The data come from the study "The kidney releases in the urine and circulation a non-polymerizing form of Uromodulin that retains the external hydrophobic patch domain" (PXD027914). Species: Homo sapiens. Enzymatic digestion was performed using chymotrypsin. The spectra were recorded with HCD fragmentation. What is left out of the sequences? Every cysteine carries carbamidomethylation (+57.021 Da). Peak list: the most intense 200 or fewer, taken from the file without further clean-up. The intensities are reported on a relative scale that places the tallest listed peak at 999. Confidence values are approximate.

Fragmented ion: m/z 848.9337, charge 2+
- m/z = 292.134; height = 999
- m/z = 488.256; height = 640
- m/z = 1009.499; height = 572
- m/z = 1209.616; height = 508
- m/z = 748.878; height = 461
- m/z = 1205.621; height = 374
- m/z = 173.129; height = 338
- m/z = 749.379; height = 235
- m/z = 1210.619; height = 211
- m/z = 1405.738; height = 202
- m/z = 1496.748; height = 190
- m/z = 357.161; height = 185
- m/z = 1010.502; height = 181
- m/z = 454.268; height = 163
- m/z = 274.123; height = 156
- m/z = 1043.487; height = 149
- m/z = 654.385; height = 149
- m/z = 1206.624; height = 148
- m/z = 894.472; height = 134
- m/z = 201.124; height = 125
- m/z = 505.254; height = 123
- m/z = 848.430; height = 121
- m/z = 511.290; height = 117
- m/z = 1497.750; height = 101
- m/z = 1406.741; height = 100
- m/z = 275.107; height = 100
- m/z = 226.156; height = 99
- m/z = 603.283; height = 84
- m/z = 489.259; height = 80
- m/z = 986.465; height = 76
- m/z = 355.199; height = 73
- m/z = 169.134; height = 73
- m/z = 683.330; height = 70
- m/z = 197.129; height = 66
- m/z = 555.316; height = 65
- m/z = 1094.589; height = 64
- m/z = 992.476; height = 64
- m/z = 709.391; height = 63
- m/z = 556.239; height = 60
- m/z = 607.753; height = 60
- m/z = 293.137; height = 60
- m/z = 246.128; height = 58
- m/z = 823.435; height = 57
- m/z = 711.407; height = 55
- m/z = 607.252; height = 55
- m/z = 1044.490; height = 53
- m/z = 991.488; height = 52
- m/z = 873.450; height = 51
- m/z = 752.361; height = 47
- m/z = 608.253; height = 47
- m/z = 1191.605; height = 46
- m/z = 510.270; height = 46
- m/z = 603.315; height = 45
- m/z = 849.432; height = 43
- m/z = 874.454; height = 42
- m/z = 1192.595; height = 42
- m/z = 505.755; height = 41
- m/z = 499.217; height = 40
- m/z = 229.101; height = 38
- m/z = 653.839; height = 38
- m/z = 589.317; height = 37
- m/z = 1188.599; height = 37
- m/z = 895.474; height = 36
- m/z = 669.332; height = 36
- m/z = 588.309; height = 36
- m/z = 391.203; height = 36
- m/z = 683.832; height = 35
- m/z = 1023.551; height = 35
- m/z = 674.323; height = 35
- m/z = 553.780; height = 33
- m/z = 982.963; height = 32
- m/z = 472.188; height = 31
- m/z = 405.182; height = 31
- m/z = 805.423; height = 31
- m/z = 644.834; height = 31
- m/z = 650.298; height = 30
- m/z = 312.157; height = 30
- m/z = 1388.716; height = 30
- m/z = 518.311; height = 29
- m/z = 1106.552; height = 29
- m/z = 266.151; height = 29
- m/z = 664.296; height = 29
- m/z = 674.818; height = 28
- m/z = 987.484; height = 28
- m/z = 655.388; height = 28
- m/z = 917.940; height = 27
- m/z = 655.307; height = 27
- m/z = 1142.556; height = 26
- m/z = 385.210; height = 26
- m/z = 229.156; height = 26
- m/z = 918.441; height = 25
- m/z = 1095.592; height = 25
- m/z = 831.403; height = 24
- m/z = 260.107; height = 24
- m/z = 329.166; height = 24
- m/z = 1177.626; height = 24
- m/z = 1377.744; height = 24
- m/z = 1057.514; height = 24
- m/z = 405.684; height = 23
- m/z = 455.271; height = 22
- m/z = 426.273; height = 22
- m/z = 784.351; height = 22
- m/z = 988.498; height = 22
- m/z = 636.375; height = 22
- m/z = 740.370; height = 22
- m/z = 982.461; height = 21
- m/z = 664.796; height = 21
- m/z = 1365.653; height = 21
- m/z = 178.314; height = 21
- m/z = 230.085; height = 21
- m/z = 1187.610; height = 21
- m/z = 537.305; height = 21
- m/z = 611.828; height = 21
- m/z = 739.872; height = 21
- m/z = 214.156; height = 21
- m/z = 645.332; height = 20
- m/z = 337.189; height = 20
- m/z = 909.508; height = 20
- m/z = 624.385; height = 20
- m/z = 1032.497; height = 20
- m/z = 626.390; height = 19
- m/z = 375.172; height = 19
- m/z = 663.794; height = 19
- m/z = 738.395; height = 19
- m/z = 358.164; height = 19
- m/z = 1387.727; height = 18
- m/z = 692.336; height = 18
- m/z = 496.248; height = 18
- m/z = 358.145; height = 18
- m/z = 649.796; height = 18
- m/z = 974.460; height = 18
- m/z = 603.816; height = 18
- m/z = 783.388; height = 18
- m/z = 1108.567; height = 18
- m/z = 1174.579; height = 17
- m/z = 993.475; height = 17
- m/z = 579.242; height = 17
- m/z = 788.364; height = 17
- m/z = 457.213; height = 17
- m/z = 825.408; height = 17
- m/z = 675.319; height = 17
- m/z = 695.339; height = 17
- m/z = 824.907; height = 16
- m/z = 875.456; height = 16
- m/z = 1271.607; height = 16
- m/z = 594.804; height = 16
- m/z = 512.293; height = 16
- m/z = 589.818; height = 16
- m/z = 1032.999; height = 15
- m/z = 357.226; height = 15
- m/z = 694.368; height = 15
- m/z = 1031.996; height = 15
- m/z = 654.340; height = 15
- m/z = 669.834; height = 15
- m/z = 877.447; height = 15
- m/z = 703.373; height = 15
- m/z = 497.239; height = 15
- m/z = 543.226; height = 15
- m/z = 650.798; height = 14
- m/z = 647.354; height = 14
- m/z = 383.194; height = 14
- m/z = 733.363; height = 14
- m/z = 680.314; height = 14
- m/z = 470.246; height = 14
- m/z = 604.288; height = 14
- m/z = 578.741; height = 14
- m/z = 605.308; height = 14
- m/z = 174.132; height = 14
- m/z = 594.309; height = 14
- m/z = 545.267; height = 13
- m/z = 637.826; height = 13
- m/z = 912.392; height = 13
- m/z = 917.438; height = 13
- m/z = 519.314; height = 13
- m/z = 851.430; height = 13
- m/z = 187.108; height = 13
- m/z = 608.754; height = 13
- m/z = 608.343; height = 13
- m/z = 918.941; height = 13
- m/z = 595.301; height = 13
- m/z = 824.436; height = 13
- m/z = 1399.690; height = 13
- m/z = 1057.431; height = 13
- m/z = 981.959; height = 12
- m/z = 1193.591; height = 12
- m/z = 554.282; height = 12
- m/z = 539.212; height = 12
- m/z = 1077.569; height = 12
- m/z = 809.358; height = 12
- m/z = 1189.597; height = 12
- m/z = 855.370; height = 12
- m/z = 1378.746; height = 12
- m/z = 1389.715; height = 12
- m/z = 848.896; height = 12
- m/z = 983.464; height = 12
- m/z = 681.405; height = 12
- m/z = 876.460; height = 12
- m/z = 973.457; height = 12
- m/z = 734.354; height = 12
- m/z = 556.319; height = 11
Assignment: TVPKEVGPTNADPVCL (99%)
Modified residues: only the fixed ones
Chemical formula: C73H121N19O25S
Calculated monoisotopic mass: 1695.8502 Da
Share of listed intensity explained: 59%
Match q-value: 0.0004
Taxon: Homo sapiens
Assigned peaks:
| m/z | ion |
|---|---|
| 292.134 | y(2) |
| 391.203 | y(3) |
| 488.256 | y(4) |
| 603.283 | y(5) |
| 674.323 | y(6) |
| 788.364 | y(7) |
| 986.465 | y(9) |
| 1043.487 | y(10) |
| 1142.556 | y(11) |
| 1271.607 | y(12) |
| 1399.690 | y(13) |
| 1496.748 | y(14) |
| 748.878 | y(14)^2 |
| 201.124 | b(2) |
| 426.273 | b(4) |
| 555.316 | b(5) |
| 654.385 | b(6) |
| 711.407 | b(7) |
| 909.508 | b(9) |
| 1023.551 | b(10) |
| 1094.589 | b(11) |
| 1209.616 | b(12) |
| 605.308 | b(12)^2 |
| 653.839 | b(13)^2 |
| 1405.738 | b(14) |
| 703.373 | b(14)^2 |
| 783.388 | b(15)^2 |
| 274.123 | y(2)-H2O |
| 470.246 | y(4)-H2O |
| 739.872 | y(14)-H2O^2 |
| 740.370 | y(14)-NH3^2 |
| 537.305 | b(5)-H2O |
| 636.375 | b(6)-H2O |
| 1077.569 | b(11)-NH3 |
| 1191.605 | b(12)-H2O |
| 644.834 | b(13)-H2O^2 |
| 1387.727 | b(14)-H2O |
| 1388.716 | b(14)-NH3 |
| 173.129 | a(2) |
| 626.390 | a(6) |
| 1377.744 | a(14) |
| 169.134 | internal VP-CO |
| 197.129 | internal VP |
| 226.156 | internal PK |
| 260.107 | internal VC |
| 312.157 | internal DPV |
| 337.189 | internal PKE-H2O |
| 355.199 | internal PKE |
| 357.161 | internal PVC |
| 383.194 | internal EVGP |
| 454.268 | internal VPKE |
| 472.188 | internal DPVC |
| 499.217 | internal PTNAD |
| 511.290 | internal PKEVG |
| 608.343 | internal PKEVGP |
| 174.132 | a(2)+i |
| 293.137 | y(2)+i |
| 358.164 | internal PVC+i |
| 455.271 | internal VPKE+i |
| 489.259 | y(4)+i |
| 512.293 | internal PKEVG+i |
| 556.319 | b(5)+i |
| 604.288 | y(5)+i |
| 645.332 | b(13)-H2O^2+i |
| 654.340 | b(13)^2+i |
| 655.388 | b(6)+i |
| 749.379 | y(14)^2+i |
| 1044.490 | y(10)+i |
| 1095.592 | b(11)+i |
| 1210.619 | b(12)+i |
| 1378.746 | a(14)+i |
| 1389.715 | b(14)-NH3+i |
| 1406.741 | b(14)+i |
| 1497.750 | y(14)+i |